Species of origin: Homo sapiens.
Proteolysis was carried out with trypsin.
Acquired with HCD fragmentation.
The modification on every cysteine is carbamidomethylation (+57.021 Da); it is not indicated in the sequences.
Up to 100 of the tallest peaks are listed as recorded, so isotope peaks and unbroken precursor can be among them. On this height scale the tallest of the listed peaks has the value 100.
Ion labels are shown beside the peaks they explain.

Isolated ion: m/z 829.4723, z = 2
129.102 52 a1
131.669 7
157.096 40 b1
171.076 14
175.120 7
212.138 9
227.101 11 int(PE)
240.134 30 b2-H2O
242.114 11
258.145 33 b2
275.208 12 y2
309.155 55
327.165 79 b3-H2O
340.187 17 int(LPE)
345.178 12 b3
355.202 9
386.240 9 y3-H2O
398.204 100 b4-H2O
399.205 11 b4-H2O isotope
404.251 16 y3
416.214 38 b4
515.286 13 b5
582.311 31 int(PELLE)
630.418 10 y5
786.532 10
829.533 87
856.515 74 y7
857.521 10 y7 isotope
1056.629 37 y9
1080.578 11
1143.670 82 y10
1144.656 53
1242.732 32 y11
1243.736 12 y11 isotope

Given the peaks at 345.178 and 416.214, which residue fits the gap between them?
The gap comes to 71.036. The residue that fits is alanine (A), residue mass 71.037.

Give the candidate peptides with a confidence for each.
[Carbamyl]-LTSAVSSLPELLEKK
Probability: 99%

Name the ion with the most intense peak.
The m/z 398.204 peak is b4-H2O, meaning the first 4 residues (LTSA), charge 1+ after loss of water.

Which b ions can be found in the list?
b1, b2, b3, b4 and b5.

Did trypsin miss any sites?
1, located after K14.